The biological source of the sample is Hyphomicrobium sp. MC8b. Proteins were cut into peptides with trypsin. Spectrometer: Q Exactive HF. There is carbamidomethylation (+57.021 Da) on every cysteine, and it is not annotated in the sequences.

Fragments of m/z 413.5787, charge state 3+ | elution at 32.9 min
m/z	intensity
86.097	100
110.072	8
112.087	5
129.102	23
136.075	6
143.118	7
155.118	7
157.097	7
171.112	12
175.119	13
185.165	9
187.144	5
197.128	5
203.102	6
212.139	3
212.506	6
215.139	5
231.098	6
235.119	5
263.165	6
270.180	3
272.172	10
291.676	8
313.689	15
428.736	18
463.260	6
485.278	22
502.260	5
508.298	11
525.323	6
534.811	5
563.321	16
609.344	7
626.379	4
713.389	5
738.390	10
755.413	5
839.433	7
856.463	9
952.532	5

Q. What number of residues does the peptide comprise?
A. The peptide has 11 residues.

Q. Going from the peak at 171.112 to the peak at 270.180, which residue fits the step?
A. A gap of 99.068 fits valine (V), residue mass 99.068.

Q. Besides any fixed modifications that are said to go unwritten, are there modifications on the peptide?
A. No.

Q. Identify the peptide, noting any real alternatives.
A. LGVLTETPRPR
Match confidence: confident
Not ruled out: none

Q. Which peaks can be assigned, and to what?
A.
Imm-L/I 86.097
int(GV-28) 129.102
y(8)^2 485.278
y(7)^2 428.736
y(10)^2 563.321
y(5)^2 313.689
y(1) 175.119
b(2) 171.112
y(4)-17 508.298
y(2) 272.172
y(6)-17 738.390
y(7) 856.463
y(7)-17 839.433
y(5)-17 609.344
int(GV) 157.097
a(2) 143.118
y(4) 525.323
int(TE-28) 203.102
y(4)^2 263.165
int(TE) 231.098
Imm-R-17 112.087
int(LT) 215.139
int(LT-18) 197.128
y(9)^2 534.811
int(LT-28) 187.144
y(6) 755.413
y(5) 626.379
b(3) 270.180

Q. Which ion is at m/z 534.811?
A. Assignment for m/z 534.811: y(9)^2, i.e. the last 9 residues (VLTETPRPR), charge 2+.

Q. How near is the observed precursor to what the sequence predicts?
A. Error 0.0 ppm vs. calculated m/z 413.5787.